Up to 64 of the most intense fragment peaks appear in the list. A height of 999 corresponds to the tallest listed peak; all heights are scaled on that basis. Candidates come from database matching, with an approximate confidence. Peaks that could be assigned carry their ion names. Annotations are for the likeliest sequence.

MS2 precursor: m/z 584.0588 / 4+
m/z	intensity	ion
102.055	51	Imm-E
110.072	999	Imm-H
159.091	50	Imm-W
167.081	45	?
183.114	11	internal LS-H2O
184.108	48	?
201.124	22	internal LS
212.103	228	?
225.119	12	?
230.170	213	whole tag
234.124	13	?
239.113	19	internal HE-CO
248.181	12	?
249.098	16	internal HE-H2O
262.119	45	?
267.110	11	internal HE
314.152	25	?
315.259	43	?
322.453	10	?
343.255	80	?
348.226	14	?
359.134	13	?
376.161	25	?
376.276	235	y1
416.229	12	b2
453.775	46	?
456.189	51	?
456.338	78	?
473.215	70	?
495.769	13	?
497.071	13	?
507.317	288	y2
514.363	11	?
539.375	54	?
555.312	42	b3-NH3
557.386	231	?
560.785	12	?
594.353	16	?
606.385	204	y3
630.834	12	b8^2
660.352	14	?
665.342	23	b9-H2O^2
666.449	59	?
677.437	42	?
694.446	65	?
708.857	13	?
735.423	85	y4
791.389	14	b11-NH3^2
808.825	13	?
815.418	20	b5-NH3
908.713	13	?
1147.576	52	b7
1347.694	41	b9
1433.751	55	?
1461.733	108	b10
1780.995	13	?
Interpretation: [+229.1629]-GERPYWELSNHEVMK[+229.1629]
Estimated confidence: 0.99
Formula: C99[13C]8H163N25[15N]2O29S
Precursor mass error: +0.9 ppm
Matched intensity: 63%
Bond coverage: 9 of 14
Organism: Homo sapiens
Measured neutral mass: 2332.206 Da
Peptide ends: one end was not made by the enzyme

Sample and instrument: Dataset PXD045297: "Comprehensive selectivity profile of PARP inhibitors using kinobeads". Taxon: Homo sapiens. Protein cleavage by trypsin.